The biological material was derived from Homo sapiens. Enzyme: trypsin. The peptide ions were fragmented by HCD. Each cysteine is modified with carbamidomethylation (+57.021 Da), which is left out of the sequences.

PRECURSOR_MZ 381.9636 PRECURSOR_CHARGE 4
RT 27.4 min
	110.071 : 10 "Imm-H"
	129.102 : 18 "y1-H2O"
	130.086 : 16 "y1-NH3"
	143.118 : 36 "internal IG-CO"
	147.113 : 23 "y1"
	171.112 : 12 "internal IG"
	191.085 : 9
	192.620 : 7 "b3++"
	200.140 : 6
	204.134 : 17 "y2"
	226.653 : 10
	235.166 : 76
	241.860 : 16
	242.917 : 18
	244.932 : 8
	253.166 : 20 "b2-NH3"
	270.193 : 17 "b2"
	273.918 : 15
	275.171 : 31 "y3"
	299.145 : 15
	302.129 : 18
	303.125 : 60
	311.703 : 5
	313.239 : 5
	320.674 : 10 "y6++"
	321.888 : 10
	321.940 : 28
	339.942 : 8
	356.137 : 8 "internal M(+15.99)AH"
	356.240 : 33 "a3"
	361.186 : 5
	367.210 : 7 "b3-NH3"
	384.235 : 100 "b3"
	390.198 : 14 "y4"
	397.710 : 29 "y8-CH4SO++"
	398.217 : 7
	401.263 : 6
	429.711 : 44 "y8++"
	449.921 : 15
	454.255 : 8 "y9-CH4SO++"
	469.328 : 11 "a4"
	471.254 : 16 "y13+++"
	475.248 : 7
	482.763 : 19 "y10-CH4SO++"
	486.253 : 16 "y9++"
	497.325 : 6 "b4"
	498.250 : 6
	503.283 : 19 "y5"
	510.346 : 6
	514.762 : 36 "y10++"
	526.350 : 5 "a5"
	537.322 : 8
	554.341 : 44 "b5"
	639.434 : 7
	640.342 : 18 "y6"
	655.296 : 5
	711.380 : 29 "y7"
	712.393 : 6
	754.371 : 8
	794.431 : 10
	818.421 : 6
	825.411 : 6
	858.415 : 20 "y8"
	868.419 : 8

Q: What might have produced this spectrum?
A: IRNIGIM(+15.99)AHIDAGK (prob. 99%)

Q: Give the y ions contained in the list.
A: y1, y2, y3, y4, y5, y6, y7, y8, y9, y10 and y13.

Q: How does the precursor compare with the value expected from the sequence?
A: m/z (calc) = 381.9633; error = +0.7 ppm.